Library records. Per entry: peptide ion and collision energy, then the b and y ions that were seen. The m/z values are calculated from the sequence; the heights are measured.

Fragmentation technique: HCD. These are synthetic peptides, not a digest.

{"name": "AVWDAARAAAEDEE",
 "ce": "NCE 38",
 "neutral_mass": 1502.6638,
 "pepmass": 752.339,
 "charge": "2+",
 "mz_values": [148.060, 171.113, 277.103, 357.192, 392.130, 472.219, 543.256, 614.293, 770.394, 841.432, 890.385, 912.469, 961.422, 983.506, 1032.459, 1112.548, 1147.486, 1227.575, 1333.566],
 "intensity_values": [1000, 384, 101, 71, 91, 131, 121, 182, 394, 212, 162, 374, 344, 293, 576, 273, 505, 565, 374],
 "annotation": ["y1", "b2", "y2", "b3", "y3", "b4", "b5", "b6", "b7", "b8", "y8", "b9", "y9", "b10", "y10", "b11", "y11", "b12", "y12"]}

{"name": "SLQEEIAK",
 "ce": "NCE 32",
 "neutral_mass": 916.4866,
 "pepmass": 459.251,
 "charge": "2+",
 "mz_values": [147.113, 201.123, 218.150, 329.182, 331.234, 359.193, 415.735, 460.277, 587.267, 589.319, 700.351, 717.378, 830.462],
 "intensity_values": [200, 320, 410, 30, 210, 30, 50, 210, 10, 470, 750, 1000, 30],
 "annotation": ["y1", "b2", "y2", "b3", "y3", "y6++", "y7++", "y4", "b5", "y5", "b6", "y6", "y7"]}

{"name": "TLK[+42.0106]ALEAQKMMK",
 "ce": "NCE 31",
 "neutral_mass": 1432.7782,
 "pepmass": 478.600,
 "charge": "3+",
 "mz_values": [147.113, 215.139, 278.153, 368.696, 385.245, 409.194, 433.217, 456.282, 489.759, 525.278, 537.289, 610.331, 665.347, 666.873, 698.408, 736.384, 865.427, 978.511, 1049.548],
 "intensity_values": [320, 280, 170, 110, 150, 170, 40, 140, 200, 340, 190, 1000, 170, 140, 30, 490, 490, 520, 320],
 "annotation": ["y1", "b2", "y2", "y6++", "b3", "y3", "y7++", "b4", "y8++", "y9++", "y4", "y10++", "y5", "y11++", "b6", "y6", "y7", "y8", "y9"]}

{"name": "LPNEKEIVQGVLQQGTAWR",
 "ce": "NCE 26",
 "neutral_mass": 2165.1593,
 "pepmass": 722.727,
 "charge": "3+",
 "mz_values": [175.119, 211.144, 361.198, 423.714, 432.235, 480.257, 526.293, 533.283, 554.803, 582.325, 590.305, 604.338, 622.331, 660.880, 671.865, 711.367, 718.363, 724.909, 788.938, 817.449, 824.451, 846.422, 903.491, 923.520, 959.506, 978.518, 996.531, 1027.045, 1051.578, 1058.574, 1108.600, 1115.596, 1207.668, 1243.654, 1320.752, 1448.811],
 "intensity_values": [140, 70, 170, 160, 120, 270, 140, 150, 360, 70, 800, 630, 150, 260, 40, 110, 810, 150, 200, 70, 160, 1000, 50, 210, 910, 140, 50, 40, 110, 110, 220, 370, 290, 50, 180, 40],
 "annotation": ["y1", "b2", "y2", "y7++", "y3", "y8++", "b9++", "y4", "b10++", "b5", "y5", "b11++", "y11++", "b12++", "y12++", "b6", "y6", "b13++", "b14++", "b15++", "b7", "y7", "b17++", "b8", "y8", "y17++", "b18++", "y18++", "b9", "y9", "b10", "y10", "b11", "y11", "b12", "b13"]}

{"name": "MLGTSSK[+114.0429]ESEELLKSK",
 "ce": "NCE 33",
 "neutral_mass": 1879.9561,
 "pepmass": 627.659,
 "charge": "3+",
 "mz_values": [147.113, 234.145, 245.132, 302.153, 362.240, 467.266, 475.324, 518.242, 588.408, 652.856, 696.372, 717.451, 739.888, 790.412, 818.923, 846.493, 875.465, 933.525, 1062.568, 1304.706, 1391.738, 1478.770],
 "intensity_values": [110, 430, 290, 80, 340, 20, 230, 30, 180, 120, 240, 150, 390, 190, 1000, 100, 370, 390, 350, 80, 50, 30],
 "annotation": ["y1", "y2", "b2", "b3", "y3", "y8++", "y4", "b9++", "y5", "y10++", "y11++", "y6", "y12++", "y13++", "y14++", "y7", "y15++", "y8", "y9", "y10", "y11", "y12"]}

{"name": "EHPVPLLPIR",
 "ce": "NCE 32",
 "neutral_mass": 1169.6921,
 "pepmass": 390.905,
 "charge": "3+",
 "mz_values": [175.119, 193.132, 267.109, 280.645, 288.203, 364.162, 385.256, 463.230, 498.340, 560.283, 611.424, 673.367, 708.477],
 "intensity_values": [330, 170, 190, 30, 130, 90, 1000, 310, 170, 110, 30, 150, 10],
 "annotation": ["y1", "y3++", "b2", "b5++", "y2", "b3", "y3", "b4", "y4", "b5", "y5", "b6", "y6"]}

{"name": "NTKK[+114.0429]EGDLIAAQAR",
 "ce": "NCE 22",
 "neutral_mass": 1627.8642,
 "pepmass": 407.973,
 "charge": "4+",
 "mz_values": [175.119, 187.611, 216.098, 223.130, 246.156, 258.648, 315.190, 374.215, 444.215, 445.252, 500.757, 505.614, 516.289, 557.299, 592.817, 628.336, 629.373, 715.373, 887.422, 1000.506],
 "intensity_values": [40, 10, 110, 60, 140, 120, 10, 430, 100, 530, 430, 40, 1000, 200, 100, 30, 20, 20, 40, 50],
 "annotation": ["y1", "y3++", "b2", "y4++", "y2", "y5++", "y6++", "y3", "b7++", "y4", "b8++", "y13+++", "y5", "b9++", "b10++", "b11++", "y6", "b5", "b7", "b8"]}

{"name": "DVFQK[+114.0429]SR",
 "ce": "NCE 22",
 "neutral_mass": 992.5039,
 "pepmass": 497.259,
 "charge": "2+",
 "mz_values": [175.119, 215.103, 262.151, 316.677, 362.171, 390.212, 490.230, 504.289, 632.347, 732.367, 779.416, 819.400],
 "intensity_values": [60, 280, 150, 20, 80, 1000, 50, 280, 350, 60, 550, 20],
 "annotation": ["y1", "b2", "y2", "y4++", "b3", "y5++", "b4", "y3", "y4", "b5", "y5", "b6"]}

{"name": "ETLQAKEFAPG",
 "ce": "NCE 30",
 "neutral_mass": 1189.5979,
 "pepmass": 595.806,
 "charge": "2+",
 "mz_values": [173.092, 231.098, 244.129, 472.240, 543.277, 648.335, 719.372, 800.415, 847.431, 947.483, 960.515, 1018.520],
 "intensity_values": [1000, 40, 50, 30, 30, 30, 40, 30, 30, 40, 10, 120],
 "annotation": ["y2", "b2", "y3", "b4", "b5", "y6", "y7", "b7", "y8", "b8", "y9", "b9"]}

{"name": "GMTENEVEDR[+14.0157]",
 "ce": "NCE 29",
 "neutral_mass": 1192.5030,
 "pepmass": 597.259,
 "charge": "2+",
 "mz_values": [189.069, 189.135, 290.117, 304.162, 388.183, 433.204, 503.228, 532.273, 661.315, 775.358, 904.401, 1005.448],
 "intensity_values": [240, 220, 190, 170, 30, 450, 100, 560, 370, 1000, 400, 590],
 "annotation": ["b2", "y1", "b3", "y2", "y6++", "y3", "y8++", "y4", "y5", "y6", "y7", "y8"]}

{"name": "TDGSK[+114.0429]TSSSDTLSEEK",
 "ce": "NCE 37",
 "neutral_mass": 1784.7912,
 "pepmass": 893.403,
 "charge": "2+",
 "mz_values": [147.113, 217.082, 274.103, 276.155, 361.135, 405.198, 492.230, 603.273, 605.314, 704.321, 706.362, 821.389, 908.421, 965.417, 995.453, 1082.485, 1183.532],
 "intensity_values": [210, 410, 210, 360, 40, 170, 1000, 70, 330, 60, 410, 190, 370, 50, 410, 860, 960],
 "annotation": ["y1", "b2", "b3", "y2", "b4", "y3", "y4", "b5", "y5", "b6", "y6", "y7", "y8", "b9", "y9", "y10", "y11"]}

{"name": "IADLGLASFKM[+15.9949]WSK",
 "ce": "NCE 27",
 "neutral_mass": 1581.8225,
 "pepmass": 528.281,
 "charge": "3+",
 "mz_values": [147.113, 185.128, 234.145, 300.155, 420.224, 465.231, 470.261, 500.750, 557.292, 567.260, 585.802, 642.344, 695.354, 699.858, 735.376, 842.423, 929.455, 1000.492, 1170.598],
 "intensity_values": [20, 210, 30, 110, 20, 10, 50, 40, 40, 30, 260, 240, 30, 1000, 990, 30, 80, 120, 20],
 "annotation": ["y1", "b2", "y2", "b3", "y3", "y7++", "b5", "y8++", "y9++", "y4", "y10++", "y11++", "y5", "y12++", "y13++", "y6", "y7", "y8", "y10"]}